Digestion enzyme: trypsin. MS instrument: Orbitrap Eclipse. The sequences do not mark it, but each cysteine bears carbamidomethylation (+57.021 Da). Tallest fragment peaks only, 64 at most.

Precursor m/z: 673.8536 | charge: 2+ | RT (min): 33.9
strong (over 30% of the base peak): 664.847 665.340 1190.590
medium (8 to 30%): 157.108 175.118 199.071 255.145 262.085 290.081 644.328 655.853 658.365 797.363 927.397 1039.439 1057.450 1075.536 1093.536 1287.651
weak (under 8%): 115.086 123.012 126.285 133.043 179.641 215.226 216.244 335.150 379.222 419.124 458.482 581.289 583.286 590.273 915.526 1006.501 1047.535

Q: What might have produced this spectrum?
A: RPSFAVVASCPR (confidence 99%)

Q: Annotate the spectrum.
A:
y1: 175.118
y5: 590.273
y9: 1006.501
y10: 1093.536
y11: 1190.590
b6: 658.365
b7++: 379.222
b10: 1075.536
y1-H2O: 157.108
y2-NH3: 255.145
a10: 1047.535
prec-H2O++: 664.847
prec-NH3++: 665.340
imm. C(cam): 133.043